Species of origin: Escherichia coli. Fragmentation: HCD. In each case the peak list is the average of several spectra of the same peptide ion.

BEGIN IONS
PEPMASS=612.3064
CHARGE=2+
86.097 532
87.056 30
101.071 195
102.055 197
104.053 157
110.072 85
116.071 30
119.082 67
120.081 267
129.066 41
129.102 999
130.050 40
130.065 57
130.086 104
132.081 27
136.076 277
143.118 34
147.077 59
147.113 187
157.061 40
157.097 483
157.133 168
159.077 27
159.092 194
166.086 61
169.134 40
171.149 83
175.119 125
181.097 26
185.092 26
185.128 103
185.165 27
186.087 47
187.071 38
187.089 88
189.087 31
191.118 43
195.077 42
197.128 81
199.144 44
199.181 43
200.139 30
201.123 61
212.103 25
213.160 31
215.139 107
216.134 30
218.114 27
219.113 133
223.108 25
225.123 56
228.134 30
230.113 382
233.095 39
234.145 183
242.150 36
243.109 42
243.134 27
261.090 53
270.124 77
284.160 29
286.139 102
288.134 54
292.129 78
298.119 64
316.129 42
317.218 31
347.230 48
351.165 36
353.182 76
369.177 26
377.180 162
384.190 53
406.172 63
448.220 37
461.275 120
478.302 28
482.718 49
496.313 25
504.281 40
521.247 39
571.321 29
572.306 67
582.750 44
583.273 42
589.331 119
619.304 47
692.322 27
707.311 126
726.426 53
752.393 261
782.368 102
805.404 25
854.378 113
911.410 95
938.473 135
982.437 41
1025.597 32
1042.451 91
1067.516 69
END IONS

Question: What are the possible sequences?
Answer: GVEWYQNISK - 99%

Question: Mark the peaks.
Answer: 147.113 -> y(1)+; 234.145 -> y(2)+; 347.230 -> y(3)+; 461.275 -> y(4)+; 589.331 -> y(5)+; 752.393 -> y(6)+; 938.473 -> y(7)+; 1067.516 -> y(8)+; 157.097 -> b(2)+; 286.139 -> b(3)+; 130.086 -> y(1)-NH3+; 216.134 -> y(2)-H2O+; 571.321 -> y(5)-H2O+; 572.306 -> y(5)-NH3+; 129.102 -> a(2)+; 200.139 -> internal NI-CO; 201.123 -> internal IS; 228.134 -> internal NI; 243.109 -> internal QN; 288.134 -> internal EW-CO; 292.129 -> internal YQ; 298.119 -> internal EW-H2O; 316.129 -> internal EW; 406.172 -> internal YQN; 86.097 -> immonium L/I; 87.056 -> immonium N; 101.071 -> immonium Q; 102.055 -> immonium E; 136.076 -> immonium Y; 159.092 -> immonium W

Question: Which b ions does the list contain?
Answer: b2 and b3.

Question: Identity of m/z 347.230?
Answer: The peak at m/z 347.230 belongs to y(3)+, i.e. the last 3 residues (ISK), charge 1+.